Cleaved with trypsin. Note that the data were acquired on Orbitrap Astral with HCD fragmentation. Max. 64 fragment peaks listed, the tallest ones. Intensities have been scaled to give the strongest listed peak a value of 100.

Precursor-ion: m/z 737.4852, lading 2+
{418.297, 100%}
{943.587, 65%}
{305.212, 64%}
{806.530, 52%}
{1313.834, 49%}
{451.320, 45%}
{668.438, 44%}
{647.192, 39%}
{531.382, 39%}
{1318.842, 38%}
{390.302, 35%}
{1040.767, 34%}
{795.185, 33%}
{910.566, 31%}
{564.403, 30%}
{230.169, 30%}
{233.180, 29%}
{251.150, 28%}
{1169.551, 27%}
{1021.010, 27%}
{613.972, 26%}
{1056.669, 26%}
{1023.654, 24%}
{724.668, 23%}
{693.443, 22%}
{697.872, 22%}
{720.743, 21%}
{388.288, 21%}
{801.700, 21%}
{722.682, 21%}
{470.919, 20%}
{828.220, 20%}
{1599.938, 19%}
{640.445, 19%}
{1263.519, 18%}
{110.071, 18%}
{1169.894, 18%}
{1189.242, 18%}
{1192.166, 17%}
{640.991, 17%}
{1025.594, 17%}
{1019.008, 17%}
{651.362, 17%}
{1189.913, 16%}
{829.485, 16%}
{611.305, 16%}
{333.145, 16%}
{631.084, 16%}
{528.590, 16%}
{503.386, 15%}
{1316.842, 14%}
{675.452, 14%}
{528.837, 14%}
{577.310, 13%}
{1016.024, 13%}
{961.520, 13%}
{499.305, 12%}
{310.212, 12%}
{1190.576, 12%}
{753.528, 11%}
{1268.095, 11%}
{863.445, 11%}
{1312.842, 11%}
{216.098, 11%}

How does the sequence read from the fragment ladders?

For precursor m/z 737.4852 and charge 2+: neutral mass 1472.956 Da.

For the y series, read from the C-terminus and start from water plus a proton (19.018):
y1 451.320: +432.302 = K(+304.21)
y2 564.403: +113.083 = L/I
y3 693.443: +129.040 = E
y4 806.530: +113.087 = L/I
y5 943.587: +137.057 = H
y6 1056.669: +113.082 = L/I
From the last y ion up to MH+: 417.29 = L/I with the terminal +304.21

From the N-terminus, the b series, with one proton (1.007) as its origin:
b1 418.297: +417.290 = L/I with the terminal +304.21
b2 531.382: +113.085 = L/I
b3 668.438: +137.056 = H
b5 910.566: +242.128 = a gap (could be E + L/I, in either order)
b6 1023.654: +113.088 = L/I
What is left from the last b ion to MH+ less water: 432.30 = K(+304.21)

Spectrum assigned to (tmtpro)-LIHLEIK(tmtpro) (calc. 1472.958 Da). The ladders do not distinguish L from I.

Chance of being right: 0.90
Other contenders: (tmtpro)-LLHLELK(tmtpro) (0.10)
Identified fragments (best match):
- y1, 451.320
- y2, 564.403
- y3, 693.443
- y4, 806.530
- y5, 943.587
- y6, 1056.669
- y6++, 528.837
- b1, 418.297
- b2, 531.382
- b3, 668.438
- b5, 910.566
- b6, 1023.654
- a1, 390.302
- a2, 503.386
- a3, 640.445
- imm. H, 110.071
- cleaved tag, 305.212